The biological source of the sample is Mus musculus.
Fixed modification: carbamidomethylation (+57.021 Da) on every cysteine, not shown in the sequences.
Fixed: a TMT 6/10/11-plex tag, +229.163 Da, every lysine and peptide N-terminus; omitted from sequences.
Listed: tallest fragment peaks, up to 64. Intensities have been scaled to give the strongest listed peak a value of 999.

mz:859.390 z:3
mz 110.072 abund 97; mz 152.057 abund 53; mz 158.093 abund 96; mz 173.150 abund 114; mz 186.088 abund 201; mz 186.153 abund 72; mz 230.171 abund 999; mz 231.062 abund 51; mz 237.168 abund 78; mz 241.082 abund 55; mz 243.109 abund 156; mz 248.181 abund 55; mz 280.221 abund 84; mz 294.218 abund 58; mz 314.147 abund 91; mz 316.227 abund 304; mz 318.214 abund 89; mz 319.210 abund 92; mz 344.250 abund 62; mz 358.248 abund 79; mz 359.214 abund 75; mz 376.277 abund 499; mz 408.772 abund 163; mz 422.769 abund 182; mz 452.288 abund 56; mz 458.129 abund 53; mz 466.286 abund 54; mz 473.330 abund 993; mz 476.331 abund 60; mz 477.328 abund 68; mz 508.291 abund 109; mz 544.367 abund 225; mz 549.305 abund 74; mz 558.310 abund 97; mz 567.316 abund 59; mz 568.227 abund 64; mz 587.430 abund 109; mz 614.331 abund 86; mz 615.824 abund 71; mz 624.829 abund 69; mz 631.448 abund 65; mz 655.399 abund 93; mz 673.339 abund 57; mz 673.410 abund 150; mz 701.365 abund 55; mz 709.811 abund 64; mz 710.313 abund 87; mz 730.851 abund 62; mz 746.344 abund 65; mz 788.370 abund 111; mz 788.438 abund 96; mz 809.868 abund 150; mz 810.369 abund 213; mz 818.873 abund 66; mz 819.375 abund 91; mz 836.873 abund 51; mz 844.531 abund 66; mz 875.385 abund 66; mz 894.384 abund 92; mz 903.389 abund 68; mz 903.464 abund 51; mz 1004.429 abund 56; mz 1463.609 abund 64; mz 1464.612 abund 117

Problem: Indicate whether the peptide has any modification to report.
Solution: Yes, the following: phosphorylation on S5.

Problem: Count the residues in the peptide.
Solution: Residue count: 16.

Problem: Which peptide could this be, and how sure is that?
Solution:
1) KQESS[Phospho]DDDDDDDEAPK (90%)
2) KQES[Phospho]SDDDDDDDEAPK (10%)
Same sequence; the site is what is uncertain.

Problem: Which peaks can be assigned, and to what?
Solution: {"whole tag": 230.17, "y2++": 237.17, "b1++": 294.22, "b2++": 358.25, "y1": 376.28, "b3++": 422.77, "b4++": 466.29, "y2": 473.33, "y3": 544.37, "b6-H3PO4++": 558.31, "b1": 587.43, "b7-H3PO4++": 615.82, "y4-H2O": 655.40, "b8-H3PO4++": 673.34, "y4": 673.41, "b9-H3PO4++": 730.85, "b10-H3PO4++": 788.37, "y5": 788.44, "b3": 844.53, "b12-H3PO4++": 903.39, "y6": 903.46}

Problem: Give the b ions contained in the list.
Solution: b1, b2, b3 and b4.

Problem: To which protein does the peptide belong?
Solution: Chromodomain-helicase-DNA-binding protein 2 (Chd2, E9PZM4), residues 204 to 219.

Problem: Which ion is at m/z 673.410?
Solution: Peak at m/z 673.410, assigned y4: the last 4 residues (EAPK), charge 1+.